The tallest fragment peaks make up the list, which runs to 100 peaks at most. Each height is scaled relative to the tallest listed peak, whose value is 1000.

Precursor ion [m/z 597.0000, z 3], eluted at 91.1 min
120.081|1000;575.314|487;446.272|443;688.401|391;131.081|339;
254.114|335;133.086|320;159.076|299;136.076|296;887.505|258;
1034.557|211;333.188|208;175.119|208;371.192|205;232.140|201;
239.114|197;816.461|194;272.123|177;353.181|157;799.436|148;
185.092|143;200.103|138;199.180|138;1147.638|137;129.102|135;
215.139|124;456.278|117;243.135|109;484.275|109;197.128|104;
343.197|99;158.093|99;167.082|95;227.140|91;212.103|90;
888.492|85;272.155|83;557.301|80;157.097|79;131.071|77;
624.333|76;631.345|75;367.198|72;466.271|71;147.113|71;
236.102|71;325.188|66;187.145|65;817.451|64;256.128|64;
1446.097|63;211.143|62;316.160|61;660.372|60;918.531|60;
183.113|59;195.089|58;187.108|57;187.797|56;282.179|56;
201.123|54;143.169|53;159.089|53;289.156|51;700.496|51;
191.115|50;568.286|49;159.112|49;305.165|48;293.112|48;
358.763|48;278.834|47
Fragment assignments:
y1 +R 175.119
y2 +G 232.140
y3 +T 333.188
y4 +L 446.272
y5 +E 575.314
y6 +L 688.401
y7 +Q 816.461
y9 +FA 1034.557
y10 +L 1147.638
b2 +SA 159.076
y1-NH3 158.093
y3-NH3 316.160
y5-H2O 557.301
y7-NH3 799.436
b7-H2O 624.333
a2 131.081
int(PS-CO) 157.097
int(SV-CO) 159.112
int(PS-H2O) 167.082
int(PS) 185.092
int(SV) 187.108
int(LT-CO) 187.145
int(LT-H2O) 197.128
int(AQ) 200.103
int(LP) 211.143
int(LT) 215.139
int(LE) 243.135
int(PSS-H2O) 254.114
int(PSS) 272.123
int(ALP) 282.179
int(QLE-H2O) 353.181
int(QLE) 371.192
int(QLEL) 484.275
int(PSSVLF) 631.345
F immonium 120.081
Sequence: SALPSSVLFAQLELTGR, confident, 99%
Modified residues: none; Calculated mass: 1787.9781 Da; Precursor error: +0.0 ppm; Intensity explained: 67%; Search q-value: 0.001; From protein: Nephrocystin 3-like N-terminal domain-containing protein (KXV57_000471, A0A9P8N8D5); Location: 662-678; Precursor neutral mass: 1787.978 Da

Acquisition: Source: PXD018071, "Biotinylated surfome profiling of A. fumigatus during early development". Organism: Aspergillus fumigatus CEA10. Sample details: strain: CEA10; extract: SDS buffer extract. Cleaved with trypsin. Instrument | Q Exactive HF.